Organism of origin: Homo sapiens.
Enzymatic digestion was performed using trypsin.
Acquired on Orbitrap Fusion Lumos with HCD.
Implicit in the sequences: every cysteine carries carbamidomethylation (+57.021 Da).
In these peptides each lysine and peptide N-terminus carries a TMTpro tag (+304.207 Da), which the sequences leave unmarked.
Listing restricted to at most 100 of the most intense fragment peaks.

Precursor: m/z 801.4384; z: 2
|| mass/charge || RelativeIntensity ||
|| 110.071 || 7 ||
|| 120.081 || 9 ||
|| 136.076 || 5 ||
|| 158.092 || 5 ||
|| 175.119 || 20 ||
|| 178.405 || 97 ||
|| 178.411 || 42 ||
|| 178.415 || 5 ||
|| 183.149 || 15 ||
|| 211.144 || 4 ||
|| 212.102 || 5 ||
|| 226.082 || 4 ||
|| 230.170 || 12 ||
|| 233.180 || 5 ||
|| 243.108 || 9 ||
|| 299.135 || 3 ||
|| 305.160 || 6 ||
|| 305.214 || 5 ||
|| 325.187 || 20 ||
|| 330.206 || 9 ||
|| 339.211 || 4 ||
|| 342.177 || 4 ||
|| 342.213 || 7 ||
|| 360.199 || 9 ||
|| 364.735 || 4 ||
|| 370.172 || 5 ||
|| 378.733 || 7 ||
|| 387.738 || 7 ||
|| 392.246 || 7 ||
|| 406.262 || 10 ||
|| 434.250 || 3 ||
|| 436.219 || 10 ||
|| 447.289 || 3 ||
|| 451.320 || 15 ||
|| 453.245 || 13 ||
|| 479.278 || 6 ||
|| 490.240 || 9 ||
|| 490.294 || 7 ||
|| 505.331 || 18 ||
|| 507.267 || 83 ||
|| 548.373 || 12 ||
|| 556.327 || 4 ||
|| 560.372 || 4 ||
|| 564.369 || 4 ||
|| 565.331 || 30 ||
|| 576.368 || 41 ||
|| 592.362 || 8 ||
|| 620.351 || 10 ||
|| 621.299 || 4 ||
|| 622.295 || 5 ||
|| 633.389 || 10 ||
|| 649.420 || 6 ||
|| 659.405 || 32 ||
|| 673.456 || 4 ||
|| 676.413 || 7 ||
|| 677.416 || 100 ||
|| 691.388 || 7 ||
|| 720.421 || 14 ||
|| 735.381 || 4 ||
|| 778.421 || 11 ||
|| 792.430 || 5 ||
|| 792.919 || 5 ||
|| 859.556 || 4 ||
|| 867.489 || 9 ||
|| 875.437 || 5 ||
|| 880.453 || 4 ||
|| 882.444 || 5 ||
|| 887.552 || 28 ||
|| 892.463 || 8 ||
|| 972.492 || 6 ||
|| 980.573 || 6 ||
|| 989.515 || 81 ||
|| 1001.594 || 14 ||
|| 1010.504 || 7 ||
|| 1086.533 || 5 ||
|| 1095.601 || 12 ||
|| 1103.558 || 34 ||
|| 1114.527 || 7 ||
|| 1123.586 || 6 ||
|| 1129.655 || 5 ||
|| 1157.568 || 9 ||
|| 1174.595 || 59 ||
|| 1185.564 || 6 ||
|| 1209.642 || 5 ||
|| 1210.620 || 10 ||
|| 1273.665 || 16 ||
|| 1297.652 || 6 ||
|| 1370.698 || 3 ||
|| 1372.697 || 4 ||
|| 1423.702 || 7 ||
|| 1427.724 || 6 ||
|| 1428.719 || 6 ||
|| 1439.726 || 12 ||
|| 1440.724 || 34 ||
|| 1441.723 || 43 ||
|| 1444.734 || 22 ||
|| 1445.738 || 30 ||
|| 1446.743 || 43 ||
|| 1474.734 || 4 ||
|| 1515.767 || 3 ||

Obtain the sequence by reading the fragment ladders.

The 2+ precursor ion, m/z 801.4384, has neutral mass 1600.862 Da.

y ions read from the C-terminal end; the starting point is water plus a proton (19.018):
y1 175.119: +156.101 = R
y? 507.267: +332.148 = a gap (residues unknown)
y? 622.295: +115.028 = D
y? 735.381: +113.086 = L/I
y? 882.444: +147.063 = F
y? 1010.504: +128.060 = Q
y? 1123.586: +113.082 = L/I
y? 1210.620: +87.034 = S
From the final y ion to the full peptide (MH+): 391.25 = S with the terminal +304.21

b ions, from the N-terminus, starting at a proton (1.007):
b1 392.246: +391.239 = S with the terminal +304.21
b2 479.278: +87.032 = S
b3 592.362: +113.084 = L/I
b4 720.421: +128.059 = Q
b5 867.489: +147.068 = F
b6 980.573: +113.084 = L/I
b7 1095.601: +115.028 = D
b8 1209.642: +114.041 = N
From the final b ion to the whole peptide (MH+ minus water): 374.22 = a gap (residues unknown)

Between the cleavages of b 1209.642 and y 175.119, by the precursor mass: 218.12 = perhaps A + F (order unknown)

That gives SSLQFLDN<218.12>R; these steps do not settle the rest. Mass does not tell L from I, so L stands for either.

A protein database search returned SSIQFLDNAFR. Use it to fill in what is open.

Gap 218.12 -> AF (218.106)
Peptide mass: 1600.853 Da (calculated).

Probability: 99%
Identified fragments: y1 = 175.119; y4 = 507.267; y5 = 622.295; y6 = 735.381; y7 = 882.444; y8 = 1010.504; y9 = 1123.586; y10 = 1210.620; b1 = 392.246; b2 = 479.278; b3 = 592.362; b4 = 720.421; b5 = 867.489; b6 = 980.573; b7 = 1095.601; b8 = 1209.642; y1-NH3 = 158.092; y2-NH3 = 305.160; y4-NH3 = 490.240; a3 = 564.369; precursor-H2O++ = 792.430; precursor-NH3++ = 792.919; imm. F = 120.081; intact tag = 305.214